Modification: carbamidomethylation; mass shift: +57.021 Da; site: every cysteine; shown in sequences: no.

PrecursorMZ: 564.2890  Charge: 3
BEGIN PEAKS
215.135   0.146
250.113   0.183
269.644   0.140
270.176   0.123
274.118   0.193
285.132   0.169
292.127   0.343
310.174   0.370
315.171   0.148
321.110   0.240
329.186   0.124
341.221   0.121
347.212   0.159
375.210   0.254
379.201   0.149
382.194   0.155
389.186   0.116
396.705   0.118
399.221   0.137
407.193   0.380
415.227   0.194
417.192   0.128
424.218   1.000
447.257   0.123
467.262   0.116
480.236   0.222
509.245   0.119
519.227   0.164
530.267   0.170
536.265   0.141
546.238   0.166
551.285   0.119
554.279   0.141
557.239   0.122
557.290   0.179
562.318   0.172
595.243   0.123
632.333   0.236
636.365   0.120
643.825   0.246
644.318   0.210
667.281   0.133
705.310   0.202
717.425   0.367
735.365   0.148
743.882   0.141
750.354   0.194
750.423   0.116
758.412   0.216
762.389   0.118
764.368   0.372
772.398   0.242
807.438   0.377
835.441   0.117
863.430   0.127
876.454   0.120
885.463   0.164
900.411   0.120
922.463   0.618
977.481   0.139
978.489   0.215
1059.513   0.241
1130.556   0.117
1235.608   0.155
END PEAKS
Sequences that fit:
  FGSIGVAHN(+0.98)GNLVNYK 0.99
Elemental formula: C76H115N21O23
Theoretical neutral mass: 1689.8475 Da
Precursor error: -1.4 ppm
Matched intensity: 43%
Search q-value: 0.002
Residues the ladder does not order: G5-V6, L12-V13, Y15-K16
Peak annotations:
mz,ion
274.118,b3-H2O
292.127,b3
310.174,y2
407.193,y3-NH3
424.218,y3
530.267,y9++
632.333,b7
636.365,y5
643.825,y12++
735.365,y14-NH3++
743.882,y14++
750.423,y6
764.368,b15-NH3++
772.398,y15++
807.438,y7
922.463,y8
1059.513,y9
1130.556,y10

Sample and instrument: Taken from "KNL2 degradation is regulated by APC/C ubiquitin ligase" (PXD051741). Source organism: Arabidopsis thaliana. Protein cleavage by trypsin. Note that the instrument was maXis.